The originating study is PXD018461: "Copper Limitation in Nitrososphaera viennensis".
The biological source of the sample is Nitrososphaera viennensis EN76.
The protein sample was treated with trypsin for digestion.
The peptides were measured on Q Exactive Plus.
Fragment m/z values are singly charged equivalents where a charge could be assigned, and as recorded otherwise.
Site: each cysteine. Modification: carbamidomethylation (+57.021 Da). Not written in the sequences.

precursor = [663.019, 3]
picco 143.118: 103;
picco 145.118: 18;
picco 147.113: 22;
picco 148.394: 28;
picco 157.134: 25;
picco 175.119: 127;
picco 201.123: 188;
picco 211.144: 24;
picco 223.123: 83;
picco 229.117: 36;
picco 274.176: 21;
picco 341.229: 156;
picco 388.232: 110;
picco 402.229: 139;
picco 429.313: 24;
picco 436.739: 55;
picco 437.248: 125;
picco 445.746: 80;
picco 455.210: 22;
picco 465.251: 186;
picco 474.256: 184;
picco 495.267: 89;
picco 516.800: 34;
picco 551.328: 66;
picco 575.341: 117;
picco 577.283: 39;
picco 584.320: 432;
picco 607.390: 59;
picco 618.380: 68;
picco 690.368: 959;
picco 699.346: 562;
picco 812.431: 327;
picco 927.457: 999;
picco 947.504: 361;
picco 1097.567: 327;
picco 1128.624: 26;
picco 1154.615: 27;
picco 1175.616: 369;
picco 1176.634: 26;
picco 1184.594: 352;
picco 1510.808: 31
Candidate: IARPHDLSGIDIDFYVR, firm
Modified residues: none | Formula: C90H139N25O26 | Calculated mass: 1986.0323 Da | Bonds covered: 12 of 16 | Protein match: GINS subunit domain-containing protein (NVIE_013410, A0A060HJ77) | Location: 87-103 | Taxon: Nitrososphaera viennensis | Neutral mass: 1986.035 Da
Peak annotations:
157.134 a2
175.119 y1
201.123 LS internal
229.117 DL internal
341.229 b3
402.229 b7²⁺
436.739 b8-H2O²⁺
437.248 y3
445.746 b8²⁺
465.251 b9-H2O²⁺
474.256 b9²⁺
575.341 b5
584.320 y4
690.368 b6
699.346 y5
812.431 y6
927.457 y7
947.504 b9
1097.567 y9
1175.616 b11
1184.594 y10